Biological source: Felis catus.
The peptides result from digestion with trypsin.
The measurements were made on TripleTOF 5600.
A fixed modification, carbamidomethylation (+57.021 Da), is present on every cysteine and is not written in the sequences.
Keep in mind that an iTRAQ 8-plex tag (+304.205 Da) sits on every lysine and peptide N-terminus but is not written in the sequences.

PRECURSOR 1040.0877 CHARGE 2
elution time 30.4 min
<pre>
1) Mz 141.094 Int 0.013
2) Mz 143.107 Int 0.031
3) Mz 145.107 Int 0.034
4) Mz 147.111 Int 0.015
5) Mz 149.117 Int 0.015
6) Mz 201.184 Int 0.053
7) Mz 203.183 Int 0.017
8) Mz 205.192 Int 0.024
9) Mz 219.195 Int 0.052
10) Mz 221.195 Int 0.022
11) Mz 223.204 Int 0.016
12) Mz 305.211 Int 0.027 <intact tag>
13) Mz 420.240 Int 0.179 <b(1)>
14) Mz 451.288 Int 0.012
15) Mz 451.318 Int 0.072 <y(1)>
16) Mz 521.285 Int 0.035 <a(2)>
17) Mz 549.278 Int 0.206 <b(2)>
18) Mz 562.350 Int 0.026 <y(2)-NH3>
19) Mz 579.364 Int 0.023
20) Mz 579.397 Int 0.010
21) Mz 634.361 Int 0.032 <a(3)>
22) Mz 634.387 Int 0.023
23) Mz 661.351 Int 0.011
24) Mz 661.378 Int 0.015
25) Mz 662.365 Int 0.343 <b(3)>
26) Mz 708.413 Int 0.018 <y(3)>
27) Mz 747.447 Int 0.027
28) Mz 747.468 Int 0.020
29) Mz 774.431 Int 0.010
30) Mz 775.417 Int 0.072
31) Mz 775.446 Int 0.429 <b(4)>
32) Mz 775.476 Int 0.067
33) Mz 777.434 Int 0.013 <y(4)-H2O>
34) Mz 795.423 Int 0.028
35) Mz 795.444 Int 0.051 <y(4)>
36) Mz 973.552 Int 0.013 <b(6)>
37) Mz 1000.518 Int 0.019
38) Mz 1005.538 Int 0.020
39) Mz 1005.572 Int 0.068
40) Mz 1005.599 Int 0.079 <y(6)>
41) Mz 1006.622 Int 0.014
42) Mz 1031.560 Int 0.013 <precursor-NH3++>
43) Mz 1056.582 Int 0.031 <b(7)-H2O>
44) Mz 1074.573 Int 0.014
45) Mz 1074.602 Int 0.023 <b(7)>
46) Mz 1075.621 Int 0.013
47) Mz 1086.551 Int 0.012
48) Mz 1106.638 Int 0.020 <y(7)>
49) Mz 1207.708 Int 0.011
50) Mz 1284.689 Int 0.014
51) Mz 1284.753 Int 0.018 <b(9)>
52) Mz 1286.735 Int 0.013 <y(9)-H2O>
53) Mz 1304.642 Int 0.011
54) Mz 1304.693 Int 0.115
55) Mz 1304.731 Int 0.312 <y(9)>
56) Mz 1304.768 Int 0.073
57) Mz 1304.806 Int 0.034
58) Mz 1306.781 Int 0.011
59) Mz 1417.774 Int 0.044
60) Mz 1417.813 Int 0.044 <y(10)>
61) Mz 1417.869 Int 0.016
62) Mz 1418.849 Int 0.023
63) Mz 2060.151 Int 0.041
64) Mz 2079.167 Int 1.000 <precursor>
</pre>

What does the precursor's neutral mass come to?
2078.161 Da, from (m/z − 1.00728) × 2.

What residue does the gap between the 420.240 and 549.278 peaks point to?
The gap amounts to 129.038; the matching residue is glutamate (E) at residue mass 129.043.

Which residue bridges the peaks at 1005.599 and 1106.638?
gap=101.039; residue=threonine (T); residue mass=101.048

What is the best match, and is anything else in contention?
* DEILPTTPISEQK (0.99)

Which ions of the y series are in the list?
y1, y3, y4, y6, y7, y9 and y10.

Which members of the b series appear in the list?
b1, b2, b3, b4, b6, b7 and b9.